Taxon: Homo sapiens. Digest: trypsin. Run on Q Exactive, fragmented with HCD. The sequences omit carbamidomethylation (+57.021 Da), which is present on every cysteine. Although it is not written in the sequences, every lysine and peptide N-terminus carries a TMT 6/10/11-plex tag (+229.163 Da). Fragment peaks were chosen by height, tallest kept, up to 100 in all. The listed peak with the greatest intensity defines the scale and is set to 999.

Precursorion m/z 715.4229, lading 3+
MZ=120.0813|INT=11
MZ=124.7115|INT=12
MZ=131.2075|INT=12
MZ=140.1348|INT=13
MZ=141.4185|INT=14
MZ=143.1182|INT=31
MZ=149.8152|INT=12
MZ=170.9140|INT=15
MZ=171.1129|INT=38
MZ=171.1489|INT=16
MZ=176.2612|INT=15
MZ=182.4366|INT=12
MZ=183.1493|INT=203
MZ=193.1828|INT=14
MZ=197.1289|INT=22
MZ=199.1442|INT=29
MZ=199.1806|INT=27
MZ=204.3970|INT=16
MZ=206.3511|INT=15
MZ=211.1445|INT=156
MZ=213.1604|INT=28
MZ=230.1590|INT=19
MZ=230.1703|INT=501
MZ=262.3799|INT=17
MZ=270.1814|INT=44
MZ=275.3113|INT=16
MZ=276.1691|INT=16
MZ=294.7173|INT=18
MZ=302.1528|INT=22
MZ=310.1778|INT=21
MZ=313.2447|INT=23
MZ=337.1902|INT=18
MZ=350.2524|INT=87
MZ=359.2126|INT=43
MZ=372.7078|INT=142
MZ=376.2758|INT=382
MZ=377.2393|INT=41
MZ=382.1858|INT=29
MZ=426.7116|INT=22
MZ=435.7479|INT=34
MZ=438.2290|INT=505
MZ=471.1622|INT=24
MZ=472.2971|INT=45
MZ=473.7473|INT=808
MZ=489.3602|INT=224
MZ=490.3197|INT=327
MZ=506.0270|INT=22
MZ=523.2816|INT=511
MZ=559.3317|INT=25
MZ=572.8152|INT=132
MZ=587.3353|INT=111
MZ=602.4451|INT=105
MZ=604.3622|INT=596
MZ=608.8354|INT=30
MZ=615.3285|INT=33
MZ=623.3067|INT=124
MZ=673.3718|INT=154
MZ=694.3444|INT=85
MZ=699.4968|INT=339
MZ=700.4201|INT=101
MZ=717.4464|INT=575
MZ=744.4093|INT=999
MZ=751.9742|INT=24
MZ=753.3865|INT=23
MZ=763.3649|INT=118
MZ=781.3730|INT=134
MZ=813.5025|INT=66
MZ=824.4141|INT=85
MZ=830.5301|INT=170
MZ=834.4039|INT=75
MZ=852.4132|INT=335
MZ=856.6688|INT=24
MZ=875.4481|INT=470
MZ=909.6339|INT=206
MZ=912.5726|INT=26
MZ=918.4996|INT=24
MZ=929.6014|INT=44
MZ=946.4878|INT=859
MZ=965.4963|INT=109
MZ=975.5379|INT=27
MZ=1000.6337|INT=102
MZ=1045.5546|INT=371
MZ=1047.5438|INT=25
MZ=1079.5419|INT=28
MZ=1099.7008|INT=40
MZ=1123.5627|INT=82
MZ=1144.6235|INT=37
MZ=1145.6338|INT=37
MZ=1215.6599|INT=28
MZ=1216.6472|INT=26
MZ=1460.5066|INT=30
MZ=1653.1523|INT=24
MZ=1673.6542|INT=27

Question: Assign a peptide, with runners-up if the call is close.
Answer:
1. EISGGAMAVVAVLLNNK | high

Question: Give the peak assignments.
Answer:
376.2758: y1
490.3197: y2
604.3622: y3
717.4464: y4
830.5301: y5
929.6014: y6
1000.6337: y7
1099.7008: y8
359.2126: b1
472.2971: b2
559.3317: b3
673.3718: b5
744.4093: b6
875.4481: b7
946.4878: b8
1045.5546: b9
1144.6235: b10
1215.6599: b11
587.3353: y3-NH3
700.4201: y4-NH3
813.5025: y5-NH3
912.5726: y6-NH3
143.1182: internal AV-CO
171.1129: internal AV
171.1489: internal VV-CO
199.1442: internal VV
213.1604: internal VL
270.1814: internal AVV
302.1528: internal MAV
230.1703: whole tag
1145.6338: b10 iso1